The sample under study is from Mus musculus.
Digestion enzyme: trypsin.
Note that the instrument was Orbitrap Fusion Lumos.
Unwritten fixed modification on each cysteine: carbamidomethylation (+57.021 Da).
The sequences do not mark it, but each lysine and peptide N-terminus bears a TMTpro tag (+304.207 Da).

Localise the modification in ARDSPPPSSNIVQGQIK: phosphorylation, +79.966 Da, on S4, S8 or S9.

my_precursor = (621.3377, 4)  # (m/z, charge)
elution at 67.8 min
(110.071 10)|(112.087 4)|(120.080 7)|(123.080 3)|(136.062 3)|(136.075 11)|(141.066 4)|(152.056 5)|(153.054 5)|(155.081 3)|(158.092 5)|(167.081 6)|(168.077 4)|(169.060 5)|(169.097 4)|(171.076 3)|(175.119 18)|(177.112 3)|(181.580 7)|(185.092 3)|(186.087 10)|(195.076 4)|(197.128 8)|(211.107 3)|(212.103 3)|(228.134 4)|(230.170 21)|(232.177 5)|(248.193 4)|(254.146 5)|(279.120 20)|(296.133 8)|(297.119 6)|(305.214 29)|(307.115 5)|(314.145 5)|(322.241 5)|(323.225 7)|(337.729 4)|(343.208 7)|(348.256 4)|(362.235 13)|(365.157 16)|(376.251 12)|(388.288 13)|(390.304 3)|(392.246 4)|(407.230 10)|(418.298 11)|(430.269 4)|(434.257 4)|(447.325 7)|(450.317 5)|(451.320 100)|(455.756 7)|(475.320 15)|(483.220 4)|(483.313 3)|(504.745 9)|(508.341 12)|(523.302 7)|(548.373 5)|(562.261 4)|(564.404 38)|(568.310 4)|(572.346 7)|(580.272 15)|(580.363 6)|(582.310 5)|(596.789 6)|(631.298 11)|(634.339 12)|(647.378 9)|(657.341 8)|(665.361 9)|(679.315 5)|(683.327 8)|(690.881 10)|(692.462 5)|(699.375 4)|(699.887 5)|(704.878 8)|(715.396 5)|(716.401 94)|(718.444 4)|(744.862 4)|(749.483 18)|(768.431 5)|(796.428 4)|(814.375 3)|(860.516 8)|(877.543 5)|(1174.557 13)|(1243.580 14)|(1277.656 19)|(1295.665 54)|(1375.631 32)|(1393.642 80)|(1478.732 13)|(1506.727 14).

It sits on S4: ARDS[Phospho]PPPSSNIVQGQIK. Supporting ion data: b6++ at 504.745 and b4+ at 814.375. Fit: S4, not S8. When tested against b6++ at 504.745, b8++ at 596.789 and b4+ at 814.375, the placement at S4 holds and the placement at S9 does not.

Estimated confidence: 99%
Annotation: 451.320 = y1+ | 716.401 = b4-H3PO4+ | 1393.642 = b10+ | 1295.665 = b10-H3PO4+ | 564.404 = y2+ | 1375.631 = b10-H2O+ | 305.214 = whole tag | 749.483 = y4+ | 580.272 = internal-PPPSSN | 1506.727 = b11+ | 1478.732 = a11+ | 1174.557 = b8-H2O+ | 376.251 = b1+ | 631.298 = b9-H2O++ | 407.230 = b5-H3PO4++ | 186.087 = internal-QG | 504.745 = b6++ | 647.378 = b3+ | 704.878 = b11-H3PO4++ | 860.516 = y5-NH3+ | 455.756 = b6-H3PO4++ | 596.789 = b8++ | 167.081 = internal-PS-H2O | 692.462 = y3+ | 158.092 = internal-QG-CO | 877.543 = y5+ | 314.145 = internal-QGQ | 483.220 = internal-PPSSN | 112.087 = imm(R-NH3) | 348.256 = a1+ | 744.862 = b11-H2O++ | 228.134 = internal-NI | 185.092 = internal-PS | 814.375 = b4+